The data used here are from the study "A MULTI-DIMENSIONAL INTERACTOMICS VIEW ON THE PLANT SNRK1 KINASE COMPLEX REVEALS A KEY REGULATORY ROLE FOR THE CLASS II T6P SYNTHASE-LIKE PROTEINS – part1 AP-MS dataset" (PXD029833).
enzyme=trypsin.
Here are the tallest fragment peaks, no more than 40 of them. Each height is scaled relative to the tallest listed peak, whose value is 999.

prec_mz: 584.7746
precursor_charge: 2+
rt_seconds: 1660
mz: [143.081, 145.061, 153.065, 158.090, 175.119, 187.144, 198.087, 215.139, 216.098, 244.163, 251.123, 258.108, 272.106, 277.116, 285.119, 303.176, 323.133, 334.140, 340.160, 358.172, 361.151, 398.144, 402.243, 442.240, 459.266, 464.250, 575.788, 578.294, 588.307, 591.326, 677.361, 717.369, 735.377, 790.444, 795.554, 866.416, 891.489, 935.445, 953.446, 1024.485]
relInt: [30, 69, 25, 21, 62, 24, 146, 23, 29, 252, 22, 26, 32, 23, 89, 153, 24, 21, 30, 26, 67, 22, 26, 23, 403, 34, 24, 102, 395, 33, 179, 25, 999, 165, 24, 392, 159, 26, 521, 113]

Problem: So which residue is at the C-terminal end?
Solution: R (arginine).

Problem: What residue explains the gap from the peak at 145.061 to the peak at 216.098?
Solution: Measured gap 71.037 versus residue mass 71.037: a match to alanine (A).

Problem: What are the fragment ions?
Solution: {"175.119": "y1 +R", "303.176": "y3 +GA", "402.243": "y4 +V", "459.266": "y5 +G", "588.307": "y6 +E", "735.377": "y7 +F", "866.416": "y8 +M", "953.446": "y9 +S", "1024.485": "y10 +A", "145.061": "b2 +GS", "216.098": "b3 +A", "158.090": "y1-NH3", "442.240": "y5-NH3", "717.369": "y7-H2O", "935.445": "y9-H2O", "198.087": "b3-H2O", "285.119": "b4-H2O", "277.116": "internal-FE", "334.140": "internal-FEG"}

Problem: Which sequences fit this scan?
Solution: {"GSASMFEGVGAR": "99%"}